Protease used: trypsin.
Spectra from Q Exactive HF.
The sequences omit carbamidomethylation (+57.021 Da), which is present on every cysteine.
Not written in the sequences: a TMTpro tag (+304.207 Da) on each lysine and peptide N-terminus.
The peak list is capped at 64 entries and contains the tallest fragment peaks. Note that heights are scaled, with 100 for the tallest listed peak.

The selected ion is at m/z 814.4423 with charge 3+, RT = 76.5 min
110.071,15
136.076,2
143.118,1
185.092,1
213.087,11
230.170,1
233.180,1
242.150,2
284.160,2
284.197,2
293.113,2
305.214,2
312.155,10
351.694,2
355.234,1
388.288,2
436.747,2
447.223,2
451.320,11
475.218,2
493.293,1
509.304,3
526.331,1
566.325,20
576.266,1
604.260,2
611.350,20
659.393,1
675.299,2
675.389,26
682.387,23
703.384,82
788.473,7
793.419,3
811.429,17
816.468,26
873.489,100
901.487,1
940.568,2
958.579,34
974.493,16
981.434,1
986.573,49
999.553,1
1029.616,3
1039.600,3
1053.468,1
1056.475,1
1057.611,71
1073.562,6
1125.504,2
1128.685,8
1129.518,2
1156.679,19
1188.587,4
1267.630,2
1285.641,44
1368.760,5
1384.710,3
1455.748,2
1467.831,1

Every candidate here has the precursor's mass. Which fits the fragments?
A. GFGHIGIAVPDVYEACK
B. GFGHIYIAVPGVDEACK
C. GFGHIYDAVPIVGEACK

Final answer: A, GFGHIGIAVPDVYEACK. Compare the matched b and y ions: 20 for A, 8 for B and 8 for C.

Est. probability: 99%
Matched peaks: [(451.320, "y1+"), (611.350, "y2+"), (682.387, "y3+"), (811.429, "y4+"), (974.493, "y5+"), (1073.562, "y6+"), (1188.587, "y7+"), (1285.641, "y8+"), (1384.710, "y9+"), (1455.748, "y10+"), (509.304, "b2+"), (566.325, "b3+"), (703.384, "b4+"), (816.468, "b5+"), (873.489, "b6+"), (986.573, "b7+"), (1057.611, "b8+"), (1156.679, "b9+"), (1368.760, "b11+"), (1467.831, "b12+"), (793.419, "y4-H2O+"), (1267.630, "y8-H2O+"), (1039.600, "b8-H2O+"), (675.389, "a4+"), (788.473, "a5+"), (958.579, "a7+"), (1029.616, "a8+"), (1128.685, "a9+"), (185.092, "int PD-CO"), (213.087, "int PD"), (242.150, "int GIA"), (284.197, "int IGI"), (293.113, "int YE"), (312.155, "int VPD"), (355.234, "int IGIA"), (475.218, "int PDVY"), (604.260, "int PDVYE"), (675.299, "int PDVYEA"), (110.071, "imm H"), (136.076, "imm Y"), (305.214, "whole tag")]